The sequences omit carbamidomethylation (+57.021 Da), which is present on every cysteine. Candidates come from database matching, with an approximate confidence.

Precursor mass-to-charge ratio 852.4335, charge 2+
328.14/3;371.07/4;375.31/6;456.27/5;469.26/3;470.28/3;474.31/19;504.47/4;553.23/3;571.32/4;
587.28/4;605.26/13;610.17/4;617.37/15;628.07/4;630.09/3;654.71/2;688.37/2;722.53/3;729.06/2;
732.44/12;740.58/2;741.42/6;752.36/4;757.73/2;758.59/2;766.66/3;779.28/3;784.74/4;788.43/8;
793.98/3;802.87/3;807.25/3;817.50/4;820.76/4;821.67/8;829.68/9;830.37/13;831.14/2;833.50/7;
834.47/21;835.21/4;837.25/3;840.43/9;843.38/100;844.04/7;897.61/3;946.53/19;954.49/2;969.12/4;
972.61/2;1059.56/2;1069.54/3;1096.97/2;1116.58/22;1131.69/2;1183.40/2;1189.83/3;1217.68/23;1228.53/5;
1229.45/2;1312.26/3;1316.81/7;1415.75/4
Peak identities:
- 843.38: precursor-H2O²⁺
- 1217.68: y11
- 1116.58: y10
- 946.53: y8
- 617.37: y5
- 830.37: y7-NH3
- 732.44: y6
- 840.43: b8-NH3
- 788.43: y14²⁺
- 1316.81: y12
- 375.31: y3
- 741.42: b7-NH3
- 1415.75: y13
- 571.32: b5-NH3
- 470.28: b4-NH3
- 1069.54: b10-H2O
- 469.26: b4-H2O
- 972.61: b9
- 954.49: b9-H2O
Peptide call: QCVVTGLVDDLESLR (0.99)
PTMs: only the fixed ones | Calculated mass: 1702.8560 Da | Error: -2.1 ppm | Share of listed intensity explained: 56% | Cleavages seen: 9 of 14 | Source protein: Malonyl CoA-acyl carrier protein transacylase, mitochondrial (MCT1, Q12283) | Location: 197-211 | Species: Saccharomyces cerevisiae | Measured neutral mass: 1702.852 Da

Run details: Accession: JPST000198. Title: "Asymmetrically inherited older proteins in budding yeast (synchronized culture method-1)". Species of origin: Saccharomyces cerevisiae. Experimental condition: material: daughter cells; treatment: alpha-factor synchronization; time: one cell cycle after G1 release; fraction: fraction 3. The digesting enzyme was trypsin. The mass spectrometer used for acquisition was LTQ Orbitrap. MS2 resolution: low (0.5 m/z tolerance).